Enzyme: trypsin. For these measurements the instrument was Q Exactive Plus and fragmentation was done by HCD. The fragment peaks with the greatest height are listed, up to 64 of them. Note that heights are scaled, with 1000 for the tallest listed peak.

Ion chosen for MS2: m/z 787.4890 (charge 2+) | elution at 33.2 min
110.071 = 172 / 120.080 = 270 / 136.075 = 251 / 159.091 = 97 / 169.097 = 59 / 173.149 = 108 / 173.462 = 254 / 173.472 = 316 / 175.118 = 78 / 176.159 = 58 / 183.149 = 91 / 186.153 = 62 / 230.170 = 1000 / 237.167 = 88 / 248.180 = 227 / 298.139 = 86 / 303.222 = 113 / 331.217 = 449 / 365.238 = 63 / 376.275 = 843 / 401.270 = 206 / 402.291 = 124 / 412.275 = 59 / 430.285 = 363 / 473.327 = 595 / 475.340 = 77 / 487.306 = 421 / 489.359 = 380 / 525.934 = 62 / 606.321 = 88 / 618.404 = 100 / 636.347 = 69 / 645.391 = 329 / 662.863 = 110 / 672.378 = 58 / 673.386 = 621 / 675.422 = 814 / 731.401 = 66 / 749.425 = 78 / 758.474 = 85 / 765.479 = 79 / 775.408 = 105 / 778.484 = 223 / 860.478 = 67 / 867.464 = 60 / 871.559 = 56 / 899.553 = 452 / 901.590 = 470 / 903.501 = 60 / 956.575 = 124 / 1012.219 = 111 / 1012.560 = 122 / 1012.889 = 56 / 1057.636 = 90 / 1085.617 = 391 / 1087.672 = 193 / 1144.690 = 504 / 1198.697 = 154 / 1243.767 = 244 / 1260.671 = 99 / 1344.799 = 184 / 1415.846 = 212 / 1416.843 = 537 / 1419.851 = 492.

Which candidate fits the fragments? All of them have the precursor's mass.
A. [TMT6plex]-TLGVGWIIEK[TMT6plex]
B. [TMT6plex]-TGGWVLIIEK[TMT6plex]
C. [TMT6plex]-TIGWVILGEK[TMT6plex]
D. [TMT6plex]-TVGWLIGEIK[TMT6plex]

(D)

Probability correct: 0.99
Assignments: 376.275 y1, 489.359 y2, 618.404 y3, 675.422 y4, 901.590 y6, 1087.672 y7, 1144.690 y8, 1243.767 y9, 331.217 b1, 430.285 b2, 487.306 b3, 673.386 b4, 899.553 b6, 956.575 b7, 1085.617 b8, 1198.697 b9, 412.275 b2-H2O, 303.222 a1, 402.291 a2, 645.391 a4, 871.559 a6, 778.484 precursor-H2O(2+), 159.091 Imm-W, 230.170 tag ion